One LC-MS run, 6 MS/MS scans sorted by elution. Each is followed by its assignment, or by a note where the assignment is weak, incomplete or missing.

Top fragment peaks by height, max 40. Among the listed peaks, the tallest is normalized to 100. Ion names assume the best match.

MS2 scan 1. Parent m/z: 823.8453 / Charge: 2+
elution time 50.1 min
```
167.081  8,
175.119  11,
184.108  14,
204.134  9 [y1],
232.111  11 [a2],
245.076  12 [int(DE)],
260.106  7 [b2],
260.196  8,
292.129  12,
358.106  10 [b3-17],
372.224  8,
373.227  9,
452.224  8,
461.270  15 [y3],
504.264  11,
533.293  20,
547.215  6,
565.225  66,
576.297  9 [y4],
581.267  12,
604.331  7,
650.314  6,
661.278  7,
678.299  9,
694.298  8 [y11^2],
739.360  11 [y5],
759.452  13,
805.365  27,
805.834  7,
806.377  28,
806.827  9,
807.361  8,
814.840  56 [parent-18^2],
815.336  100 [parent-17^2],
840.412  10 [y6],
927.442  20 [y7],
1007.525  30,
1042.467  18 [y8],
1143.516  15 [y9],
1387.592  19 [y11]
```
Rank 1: QMDETDSTYDKEK(+57.02)
Match probability: 0.35
Other candidates: QMDETDSTYDK(+57.02)EK (confidence 0.25); QMDETDSTYDKE(+57.02)K (confidence 0.15)
The peaks do not settle the modification site.

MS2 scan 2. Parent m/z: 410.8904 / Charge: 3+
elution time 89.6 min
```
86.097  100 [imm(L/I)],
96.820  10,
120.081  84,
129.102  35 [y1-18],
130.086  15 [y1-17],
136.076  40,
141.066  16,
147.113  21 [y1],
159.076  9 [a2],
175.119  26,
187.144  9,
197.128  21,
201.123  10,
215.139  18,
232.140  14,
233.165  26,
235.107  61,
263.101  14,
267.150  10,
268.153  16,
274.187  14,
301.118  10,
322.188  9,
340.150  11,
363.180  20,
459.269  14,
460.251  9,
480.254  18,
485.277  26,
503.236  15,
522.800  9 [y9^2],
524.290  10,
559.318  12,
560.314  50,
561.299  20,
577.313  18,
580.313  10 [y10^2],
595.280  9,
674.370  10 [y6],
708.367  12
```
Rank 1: ADLEKLEN(+0.98)GIK
Match probability: 0.75

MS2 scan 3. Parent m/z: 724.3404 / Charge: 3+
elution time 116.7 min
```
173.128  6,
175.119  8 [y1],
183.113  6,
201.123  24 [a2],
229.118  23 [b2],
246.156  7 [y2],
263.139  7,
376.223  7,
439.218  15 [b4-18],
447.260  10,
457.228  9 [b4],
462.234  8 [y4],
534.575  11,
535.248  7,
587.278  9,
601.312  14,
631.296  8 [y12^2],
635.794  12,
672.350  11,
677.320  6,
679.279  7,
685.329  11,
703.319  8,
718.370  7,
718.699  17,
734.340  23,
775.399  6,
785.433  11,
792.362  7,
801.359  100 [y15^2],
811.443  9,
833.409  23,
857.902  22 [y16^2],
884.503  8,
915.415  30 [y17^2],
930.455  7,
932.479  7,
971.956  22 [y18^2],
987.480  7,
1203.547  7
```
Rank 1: EVIDLPQDAAN(+0.98)RGEAESEAR
Match probability: 0.75

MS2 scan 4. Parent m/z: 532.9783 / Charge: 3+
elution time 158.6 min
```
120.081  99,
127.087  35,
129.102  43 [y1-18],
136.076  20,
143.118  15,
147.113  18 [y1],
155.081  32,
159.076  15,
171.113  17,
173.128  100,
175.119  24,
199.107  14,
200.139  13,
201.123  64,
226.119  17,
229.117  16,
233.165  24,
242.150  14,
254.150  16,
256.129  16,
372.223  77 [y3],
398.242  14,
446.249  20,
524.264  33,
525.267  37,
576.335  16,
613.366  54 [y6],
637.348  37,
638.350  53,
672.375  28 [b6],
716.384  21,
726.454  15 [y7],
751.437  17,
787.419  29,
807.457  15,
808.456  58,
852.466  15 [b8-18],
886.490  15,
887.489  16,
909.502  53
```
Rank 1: MKLEGLPTLGAIPQK isolated at M+1
Match probability: 0.90
Intensity explained: 20%

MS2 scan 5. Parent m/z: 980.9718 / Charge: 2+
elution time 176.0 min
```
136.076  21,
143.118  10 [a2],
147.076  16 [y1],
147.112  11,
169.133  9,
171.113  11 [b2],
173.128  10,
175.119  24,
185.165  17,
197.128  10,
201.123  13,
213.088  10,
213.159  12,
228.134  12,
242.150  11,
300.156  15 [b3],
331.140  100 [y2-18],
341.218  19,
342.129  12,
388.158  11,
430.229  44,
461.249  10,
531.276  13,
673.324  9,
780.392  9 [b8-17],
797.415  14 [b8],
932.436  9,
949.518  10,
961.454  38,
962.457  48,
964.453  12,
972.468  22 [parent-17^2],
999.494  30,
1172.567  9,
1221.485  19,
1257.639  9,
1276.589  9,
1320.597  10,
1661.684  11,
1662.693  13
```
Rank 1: LGELNAQALELM(+15.99)AANGW(+15.99)Q
Match probability: 0.40

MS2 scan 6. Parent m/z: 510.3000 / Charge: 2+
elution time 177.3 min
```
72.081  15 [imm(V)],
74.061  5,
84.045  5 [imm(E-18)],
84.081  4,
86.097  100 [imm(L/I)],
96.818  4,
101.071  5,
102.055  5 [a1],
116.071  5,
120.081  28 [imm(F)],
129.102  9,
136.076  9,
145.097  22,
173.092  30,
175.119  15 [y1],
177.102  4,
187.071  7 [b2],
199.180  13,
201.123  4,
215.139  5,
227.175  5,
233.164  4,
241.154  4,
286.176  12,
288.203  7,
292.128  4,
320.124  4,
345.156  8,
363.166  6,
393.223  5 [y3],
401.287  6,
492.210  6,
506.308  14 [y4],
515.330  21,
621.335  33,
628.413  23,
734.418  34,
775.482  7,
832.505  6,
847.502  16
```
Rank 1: EGVRALFAR isolated at M+1
Match probability: 0.35

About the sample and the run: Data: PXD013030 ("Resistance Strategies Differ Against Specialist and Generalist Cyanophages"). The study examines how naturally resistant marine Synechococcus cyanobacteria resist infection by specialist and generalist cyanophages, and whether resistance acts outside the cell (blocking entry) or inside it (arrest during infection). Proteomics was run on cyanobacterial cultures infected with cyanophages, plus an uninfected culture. Recorded for this sample: organism: Synechococcus; treatment: cyanophage infection. The protease here was trypsin. MS2 spectra: HCD, acquired on Q Exactive.